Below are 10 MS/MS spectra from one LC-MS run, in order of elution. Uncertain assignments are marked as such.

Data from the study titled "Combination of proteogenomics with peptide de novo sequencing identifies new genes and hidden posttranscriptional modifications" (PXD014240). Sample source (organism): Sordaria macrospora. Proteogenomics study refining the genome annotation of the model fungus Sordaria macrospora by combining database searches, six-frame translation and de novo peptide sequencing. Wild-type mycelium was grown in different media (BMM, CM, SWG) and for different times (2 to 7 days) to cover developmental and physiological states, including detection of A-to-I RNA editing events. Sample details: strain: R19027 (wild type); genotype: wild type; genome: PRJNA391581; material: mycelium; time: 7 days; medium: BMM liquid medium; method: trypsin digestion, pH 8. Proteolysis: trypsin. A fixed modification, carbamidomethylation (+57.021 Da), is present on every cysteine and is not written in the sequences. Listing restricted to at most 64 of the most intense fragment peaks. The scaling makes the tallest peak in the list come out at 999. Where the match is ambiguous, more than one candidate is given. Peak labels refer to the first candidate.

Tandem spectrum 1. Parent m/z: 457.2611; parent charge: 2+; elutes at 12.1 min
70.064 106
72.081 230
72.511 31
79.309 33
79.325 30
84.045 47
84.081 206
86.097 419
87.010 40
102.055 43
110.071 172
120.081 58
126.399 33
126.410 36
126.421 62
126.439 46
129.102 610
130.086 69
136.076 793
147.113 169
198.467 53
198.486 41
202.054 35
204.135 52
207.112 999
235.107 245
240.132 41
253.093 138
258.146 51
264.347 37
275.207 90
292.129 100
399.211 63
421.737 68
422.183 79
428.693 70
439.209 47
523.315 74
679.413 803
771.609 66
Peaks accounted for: 72.081 immonium V; 84.081 immonium K-NH3; 120.081 immonium F; 129.102 y1-H2O; 130.086 y1-NH3; 136.076 immonium Y; 147.113 y1; 207.112 a2; 235.107 b2; 240.132 int(GVT-H2O); 258.146 int(GVT); 275.207 y2; 292.129 b3; 421.737 y7++; 679.413 y6
Proposed sequence: AYGVTFKK
Confidence: 99%
Precursor error: +0.8 ppm
Residues the ladder does not order: V4-F6

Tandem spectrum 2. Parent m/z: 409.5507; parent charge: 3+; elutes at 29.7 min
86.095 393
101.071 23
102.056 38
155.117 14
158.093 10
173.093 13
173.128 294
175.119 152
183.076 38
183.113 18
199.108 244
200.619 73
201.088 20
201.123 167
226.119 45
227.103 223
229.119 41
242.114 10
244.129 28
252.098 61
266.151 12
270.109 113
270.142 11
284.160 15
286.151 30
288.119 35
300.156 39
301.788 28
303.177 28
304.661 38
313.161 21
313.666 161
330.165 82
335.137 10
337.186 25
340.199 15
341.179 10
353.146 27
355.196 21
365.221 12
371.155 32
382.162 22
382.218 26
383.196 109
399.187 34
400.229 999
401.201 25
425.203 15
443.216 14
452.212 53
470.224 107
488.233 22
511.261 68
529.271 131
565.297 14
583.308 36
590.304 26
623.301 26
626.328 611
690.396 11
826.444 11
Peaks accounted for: 86.095 immonium L/I; 101.071 immonium Q; 102.056 immonium E; 158.093 y1-NH3; 173.093 int(EA-CO); 173.128 a2; 175.119 y1; 183.076 int(EA-H2O); 183.113 b2-H2O; 199.108 int(PE-CO); 200.619 y3++; 201.088 int(EA); 201.123 b2; 226.119 int(PQ); 227.103 int(PE); 229.119 int(VE); 270.109 int(EAS-H2O); 286.151 y2-NH3; 288.119 int(EAS); 300.156 int(VEA); 303.177 y2; 304.661 y5-H2O++; 313.666 y5++; 330.165 b3; 382.218 y3-H2O; 383.196 b4-H2O; 400.229 y3; 401.201 b4; 452.212 int(PEPQ); 470.224 b5-H2O; 488.233 b5; 511.261 y4-H2O; 529.271 y4; 583.308 b6-H2O; 626.328 y5; 826.444 y7
Proposed sequence: TVEASIPEPQR
Confidence: 99%
Precursor error: +0.0 ppm
Residues the ladder does not order: T1-V2

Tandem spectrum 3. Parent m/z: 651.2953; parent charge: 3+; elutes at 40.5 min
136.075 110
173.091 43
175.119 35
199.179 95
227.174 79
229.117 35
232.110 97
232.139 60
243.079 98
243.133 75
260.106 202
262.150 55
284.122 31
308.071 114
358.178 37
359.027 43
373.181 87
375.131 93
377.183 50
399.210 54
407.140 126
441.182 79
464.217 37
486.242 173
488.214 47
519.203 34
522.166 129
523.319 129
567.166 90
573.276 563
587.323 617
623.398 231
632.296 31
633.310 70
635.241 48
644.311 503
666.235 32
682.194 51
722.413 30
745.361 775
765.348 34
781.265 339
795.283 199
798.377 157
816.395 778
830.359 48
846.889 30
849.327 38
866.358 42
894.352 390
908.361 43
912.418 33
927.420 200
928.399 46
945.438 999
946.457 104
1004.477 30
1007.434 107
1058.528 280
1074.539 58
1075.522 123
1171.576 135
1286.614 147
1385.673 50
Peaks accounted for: 173.091 int(AT); 175.119 y1; 199.179 int(LI-CO); 227.174 int(LI); 229.117 int(DL); 232.110 a2; 243.133 int(IE); 260.106 b2; 262.150 y2; 308.071 int(CM(ox)); 373.181 y7++; 375.131 int(CVD); 399.210 y3; 407.140 b3; 464.217 y9-H2O++; 486.242 y4; 488.214 int(CVDL); 522.166 int(M(ox)CVD); 567.166 b4; 573.276 y5; 644.311 y6; 666.235 b5; 745.361 y7; 781.265 b6; 798.377 y8-H2O; 816.395 y8; 846.889 y15++; 866.358 a7; 894.352 b7; 927.420 y9-H2O; 928.399 y9-NH3; 945.438 y9; 1007.434 b8; 1058.528 y10; 1286.614 y12
Proposed sequence: VCM(ox)CVDLIEATASSHSR
Confidence: 99%
Precursor error: +2.2 ppm
Residues the ladder does not order: V1-C2

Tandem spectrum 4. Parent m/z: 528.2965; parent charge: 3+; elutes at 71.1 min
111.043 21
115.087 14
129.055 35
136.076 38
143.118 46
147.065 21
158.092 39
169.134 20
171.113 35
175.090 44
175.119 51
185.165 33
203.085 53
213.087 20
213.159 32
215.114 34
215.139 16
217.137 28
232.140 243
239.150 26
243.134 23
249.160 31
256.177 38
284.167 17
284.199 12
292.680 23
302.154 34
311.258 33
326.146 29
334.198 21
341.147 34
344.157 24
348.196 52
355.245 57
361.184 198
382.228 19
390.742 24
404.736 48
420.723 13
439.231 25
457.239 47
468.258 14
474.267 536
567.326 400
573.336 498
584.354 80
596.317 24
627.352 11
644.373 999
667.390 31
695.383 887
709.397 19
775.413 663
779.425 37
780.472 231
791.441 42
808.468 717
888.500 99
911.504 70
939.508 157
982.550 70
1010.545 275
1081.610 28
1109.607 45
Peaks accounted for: 143.118 int(AV-CO); 158.092 y1-NH3; 171.113 int(AV); 175.090 int(MA-CO); 175.119 y1; 185.165 int(VL-CO); 203.085 int(MA); 213.087 int(PD); 213.159 int(VL); 215.114 y2-NH3; 215.139 int(LE-CO); 232.140 y2; 239.150 b2-NH3; 243.134 int(LE); 256.177 b2; 284.167 b5++; 284.199 int(AVL); 302.154 int(MAV); 341.147 int(PDQ); 344.157 y3-NH3; 348.196 b6++; 355.245 b3; 361.184 y3; 404.736 b7++; 457.239 y4-NH3; 468.258 int(RVPD); 474.267 y4; 567.326 b5; 573.336 y5; 627.352 y6-NH3; 644.373 y6; 667.390 a6; 695.383 b6; 775.413 y7; 780.472 a7; 791.441 b7-NH3; 808.468 b7; 888.500 y8; 939.508 b8; 982.550 a9; 1010.545 b9; 1109.607 b10
Proposed sequence: VRVPDQLMAVLEGR
Confidence: 99%
Precursor error: +1.0 ppm
Residues the ladder does not order: V1-R2, P4-D5

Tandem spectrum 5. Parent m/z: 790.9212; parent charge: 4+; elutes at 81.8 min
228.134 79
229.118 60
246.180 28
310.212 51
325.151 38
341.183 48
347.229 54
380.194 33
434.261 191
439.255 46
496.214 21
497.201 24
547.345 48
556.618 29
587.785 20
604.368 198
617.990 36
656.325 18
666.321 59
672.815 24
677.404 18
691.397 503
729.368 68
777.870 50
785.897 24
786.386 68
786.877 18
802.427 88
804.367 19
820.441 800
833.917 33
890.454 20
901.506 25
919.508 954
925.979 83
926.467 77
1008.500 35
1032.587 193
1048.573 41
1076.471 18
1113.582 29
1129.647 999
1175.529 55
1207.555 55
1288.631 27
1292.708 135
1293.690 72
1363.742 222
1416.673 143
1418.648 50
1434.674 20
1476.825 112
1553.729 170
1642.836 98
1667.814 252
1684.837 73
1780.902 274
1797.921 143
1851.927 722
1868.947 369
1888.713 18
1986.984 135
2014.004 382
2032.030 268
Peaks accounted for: 228.134 b2; 229.118 int(VE); 246.180 y2; 310.212 int(PIV); 325.151 b3-NH3; 347.229 y3; 380.194 int(IEH); 434.261 y4; 439.255 int(PIVE); 496.214 b5-H2O; 497.201 b5-NH3; 547.345 y5; 587.785 b12-H2O++; 604.368 y6; 666.321 b7-H2O; 691.397 y7; 777.870 b15-NH3++; 786.386 b15++; 802.427 y8-H2O; 804.367 b8-NH3; 820.441 y8; 833.917 b16-H2O++; 890.454 b17-H2O++; 901.506 y9-H2O; 919.508 y9; 925.979 b18-H2O++; 926.467 b18-NH3++; 1032.587 y10; 1076.471 b11-NH3; 1129.647 y11; 1288.631 b13-NH3; 1292.708 y12; 1363.742 y13; 1416.673 b14-H2O; 1476.825 y14; 1553.729 b15-H2O; 1667.814 b16-NH3; 1684.837 b16; 1780.902 b17-NH3; 1797.921 b17; 1851.927 b18-NH3; 1868.947 b18; 2014.004 b19-H2O; 2032.030 b19
Proposed sequence: QVNGDVAHNSAVIEHLLAYPIVESGISTVK
Confidence: 99%
Precursor error: -0.2 ppm
Residues the ladder does not order: Q1-V2, N3-H15, V29-K30

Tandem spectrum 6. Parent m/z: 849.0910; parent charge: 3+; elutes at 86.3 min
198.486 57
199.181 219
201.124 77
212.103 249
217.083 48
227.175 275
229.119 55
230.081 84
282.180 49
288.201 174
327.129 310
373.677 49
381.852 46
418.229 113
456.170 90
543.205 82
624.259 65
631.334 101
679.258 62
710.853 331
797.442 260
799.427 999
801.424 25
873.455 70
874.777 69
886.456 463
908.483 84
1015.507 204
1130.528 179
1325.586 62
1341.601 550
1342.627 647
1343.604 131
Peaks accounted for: 199.181 a2; 201.124 y2-NH3; 212.103 int(PN); 217.083 int(ES); 227.175 b2; 229.119 int(VE); 327.129 int(PND); 418.229 y4; 456.170 int(EPND); 543.205 int(PNDES); 631.334 y6; 799.427 y8; 873.455 b8-H2O; 886.456 y9; 1015.507 y10; 1130.528 y11; 1341.601 y13
Proposed sequence: ILLSVM(ox)SMLAEPNDESPANVEAAK
Confidence: 55%
Other candidates: ILLSVMSM(ox)LAEPNDESPANVEAAK - 35%
Positional isomers that this scan does not fully resolve.

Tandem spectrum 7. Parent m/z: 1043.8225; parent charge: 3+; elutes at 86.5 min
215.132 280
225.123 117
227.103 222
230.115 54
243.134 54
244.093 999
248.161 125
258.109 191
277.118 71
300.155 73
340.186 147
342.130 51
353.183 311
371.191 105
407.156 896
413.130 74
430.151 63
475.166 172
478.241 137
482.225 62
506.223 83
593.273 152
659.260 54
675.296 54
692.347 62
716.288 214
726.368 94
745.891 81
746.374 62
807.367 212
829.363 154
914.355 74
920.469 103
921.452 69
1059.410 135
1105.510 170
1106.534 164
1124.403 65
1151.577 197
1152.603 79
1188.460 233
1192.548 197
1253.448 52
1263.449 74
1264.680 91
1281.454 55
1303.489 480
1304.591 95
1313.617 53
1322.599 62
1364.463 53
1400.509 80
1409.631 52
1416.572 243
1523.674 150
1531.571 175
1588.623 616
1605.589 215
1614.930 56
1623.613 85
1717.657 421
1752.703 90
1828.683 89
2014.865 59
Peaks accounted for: 244.093 b2; 248.161 y2; 300.155 int(ALD); 340.186 int(PEI); 407.156 b3; 506.223 b4; 593.273 y5; 692.347 y6; 807.367 y7; 920.469 y8; 1304.591 y12-NH3
Proposed sequence: DQYVPEISALDFTQNSESGQLDVDTETK
Confidence: 90%
Precursor error: +4.7 ppm
Residues the ladder does not order: D1-Q2, P5-Q20, D24-E26, T27-K28

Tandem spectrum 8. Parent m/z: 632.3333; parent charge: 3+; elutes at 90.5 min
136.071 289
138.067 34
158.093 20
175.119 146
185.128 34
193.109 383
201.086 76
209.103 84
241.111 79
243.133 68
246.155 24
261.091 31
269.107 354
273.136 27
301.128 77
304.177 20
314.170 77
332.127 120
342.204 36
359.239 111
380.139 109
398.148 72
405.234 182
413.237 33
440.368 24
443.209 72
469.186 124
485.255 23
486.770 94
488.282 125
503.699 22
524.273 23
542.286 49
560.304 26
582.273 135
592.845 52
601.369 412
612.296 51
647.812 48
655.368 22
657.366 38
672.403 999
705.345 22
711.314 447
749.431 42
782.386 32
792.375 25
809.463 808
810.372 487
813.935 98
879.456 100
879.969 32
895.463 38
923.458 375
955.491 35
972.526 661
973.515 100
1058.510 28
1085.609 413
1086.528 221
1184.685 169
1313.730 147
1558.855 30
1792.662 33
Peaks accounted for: 158.093 y1-NH3; 175.119 y1; 185.128 int(AL); 201.086 int(EA); 209.103 int(HA); 241.111 a2; 243.133 int(LE); 246.155 y2; 261.091 int(ME); 269.107 b2; 273.136 int(YH-CO); 301.128 int(YH); 314.170 int(EAL); 332.127 int(MEA); 342.204 int(LEV); 359.239 y3; 380.139 b3-H2O; 398.148 b3; 405.234 y7++; 413.237 int(ALEV); 469.186 b4; 486.770 y8++; 488.282 y4; 582.273 b5; 592.845 y10++; 601.369 y5; 612.296 b10++; 647.812 b11++; 655.368 y6-NH3; 657.366 y11++; 672.403 y6; 711.314 b6; 749.431 y13++; 782.386 a7; 792.375 b7-H2O; 809.463 y7; 810.372 b7; 813.935 y14++; 879.456 y15++; 923.458 b8; 955.491 y8-NH3; 972.526 y8; 1085.609 y9; 1086.528 b9; 1184.685 y10; 1313.730 y11
Proposed sequence: HMEALEVLYHALELAR
Confidence: 99%
Precursor error: +0.5 ppm
Residues the ladder does not order: none

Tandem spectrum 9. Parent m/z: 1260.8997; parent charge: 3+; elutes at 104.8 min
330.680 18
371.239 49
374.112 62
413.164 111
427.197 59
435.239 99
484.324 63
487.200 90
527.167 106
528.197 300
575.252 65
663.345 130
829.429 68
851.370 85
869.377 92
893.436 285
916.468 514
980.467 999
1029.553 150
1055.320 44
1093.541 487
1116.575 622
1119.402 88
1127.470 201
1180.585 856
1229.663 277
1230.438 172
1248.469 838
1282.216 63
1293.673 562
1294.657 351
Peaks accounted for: 371.239 y3-CH4SO; 413.164 int(DAEP); 435.239 y3; 484.324 y4-CH4SO; 487.200 int(LDEE); 527.167 b6-H2O; 663.345 y5; 893.436 y7; 916.468 y8-CH4SO; 980.467 y8; 1029.553 y9-CH4SO; 1093.541 y9; 1180.585 y10; 1229.663 y11-CH4SO; 1230.438 b12-H2O; 1248.469 b12; 1293.673 y11
Proposed sequence: EGDGDAEMKDAEPEADDILDEEILSLSTEDILM(ox)R
Confidence: 60%

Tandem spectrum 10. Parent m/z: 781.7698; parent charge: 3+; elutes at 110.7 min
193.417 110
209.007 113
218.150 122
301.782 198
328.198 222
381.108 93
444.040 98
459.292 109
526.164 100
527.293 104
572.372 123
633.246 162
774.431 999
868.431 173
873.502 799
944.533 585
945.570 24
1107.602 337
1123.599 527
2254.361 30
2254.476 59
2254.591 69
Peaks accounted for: 218.150 y2; 328.198 y3-H2O; 459.292 y4; 572.372 y5; 774.431 y7; 873.502 y8; 944.533 y9; 1107.602 y10; 1123.599 b12
Proposed sequence: GVSDNKGPIIAALYAVSDLLQAK
Confidence: 90%
Precursor error: +1.3 ppm
Residues the ladder does not order: G1-A12, S17-D18, L20-Q21, A22-K23